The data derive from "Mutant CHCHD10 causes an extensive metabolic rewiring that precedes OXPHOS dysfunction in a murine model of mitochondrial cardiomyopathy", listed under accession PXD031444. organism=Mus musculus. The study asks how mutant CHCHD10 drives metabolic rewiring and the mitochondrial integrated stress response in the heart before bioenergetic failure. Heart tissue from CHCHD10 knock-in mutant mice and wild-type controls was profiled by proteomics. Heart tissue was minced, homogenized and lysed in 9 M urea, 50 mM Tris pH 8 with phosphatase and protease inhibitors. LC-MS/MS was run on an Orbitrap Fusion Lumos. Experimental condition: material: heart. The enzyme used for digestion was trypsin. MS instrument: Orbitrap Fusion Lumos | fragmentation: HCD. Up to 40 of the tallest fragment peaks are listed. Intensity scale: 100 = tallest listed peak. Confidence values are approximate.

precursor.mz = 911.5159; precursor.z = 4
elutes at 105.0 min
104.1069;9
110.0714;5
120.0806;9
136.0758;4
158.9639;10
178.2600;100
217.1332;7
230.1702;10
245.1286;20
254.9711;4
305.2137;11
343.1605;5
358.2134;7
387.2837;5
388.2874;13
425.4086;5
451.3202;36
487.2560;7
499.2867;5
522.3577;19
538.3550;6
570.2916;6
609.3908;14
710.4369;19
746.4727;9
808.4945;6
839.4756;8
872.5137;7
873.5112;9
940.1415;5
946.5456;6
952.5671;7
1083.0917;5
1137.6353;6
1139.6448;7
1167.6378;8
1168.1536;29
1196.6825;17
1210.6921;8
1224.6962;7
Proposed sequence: [TMTpro]-KVVDYTTAK[TMTpro]EFADSLGIPFLETSAK[TMTpro]
Confidence: probable, 85%
Lower-ranked matches: K[TMTpro]VVDYTTAK[TMTpro]EFADSLGIPFLETSAK[TMTpro] (unlikely, 5%)
The fragments leave the site open.
Formula: C149[13C]21H271N31[15N]6O49
Mass error: -0.9 ppm
Matched intensity: 38%
Cleavages seen: 10 of 24
Ions assigned, assuming the first:
120.08: imm F
136.08: imm Y
305.21: tag ion
358.21: int. IPF
451.32: y1+
487.26: int. PFLE
522.36: y2+
609.39: y3+
710.44: y4+
746.47: b4+
839.48: y5+
872.51: b10++
952.57: y6+
1167.64: b16++
1196.68: y8+